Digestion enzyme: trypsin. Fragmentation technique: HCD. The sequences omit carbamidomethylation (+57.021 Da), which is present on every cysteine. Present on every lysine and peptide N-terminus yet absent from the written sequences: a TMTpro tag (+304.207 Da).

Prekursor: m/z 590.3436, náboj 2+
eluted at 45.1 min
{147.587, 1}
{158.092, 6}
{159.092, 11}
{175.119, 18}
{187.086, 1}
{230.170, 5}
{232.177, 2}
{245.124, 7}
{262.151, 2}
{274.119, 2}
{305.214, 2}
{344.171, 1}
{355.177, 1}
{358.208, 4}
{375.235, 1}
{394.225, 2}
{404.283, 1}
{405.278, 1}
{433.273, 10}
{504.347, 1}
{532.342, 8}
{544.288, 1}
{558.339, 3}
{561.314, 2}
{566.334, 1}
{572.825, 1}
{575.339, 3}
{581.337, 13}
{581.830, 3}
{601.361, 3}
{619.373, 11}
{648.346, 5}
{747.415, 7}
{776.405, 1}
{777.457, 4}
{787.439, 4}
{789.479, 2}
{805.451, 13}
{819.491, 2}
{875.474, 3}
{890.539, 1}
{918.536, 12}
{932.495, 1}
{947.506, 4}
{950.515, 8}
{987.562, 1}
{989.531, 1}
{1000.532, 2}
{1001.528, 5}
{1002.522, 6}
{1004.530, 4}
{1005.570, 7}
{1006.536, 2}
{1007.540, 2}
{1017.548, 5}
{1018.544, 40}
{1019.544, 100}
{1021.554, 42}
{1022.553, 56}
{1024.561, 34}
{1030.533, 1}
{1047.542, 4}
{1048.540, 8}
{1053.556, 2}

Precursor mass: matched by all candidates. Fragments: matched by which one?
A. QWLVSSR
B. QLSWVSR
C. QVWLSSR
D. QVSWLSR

It's D: QVSWLSR. For the b and y ions, the match counts are 6 for A, 6 for B, 8 for C and 12 for D.

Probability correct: 99%
Ions assigned: 175.12 is y1, 805.45 is b4, 581.34 is p-18^2, 918.54 is b5, 159.09 is imm(W), 619.37 is b3, 433.27 is b1, 532.34 is b2, 245.12 is y2-17, 1005.57 is b6, 747.42 is y6, 158.09 is y1-17, 648.35 is y5, 358.21 is y3-17, 777.46 is a4, 787.44 is b4-18, 581.83 is p-17^2, 601.36 is b3-18, 561.31 is y4, 262.15 is y2, 305.21 is cleaved tag, 375.24 is y3, 405.28 is a1, 544.29 is y4-17, 504.35 is a2, 987.56 is b6-18, 890.54 is a5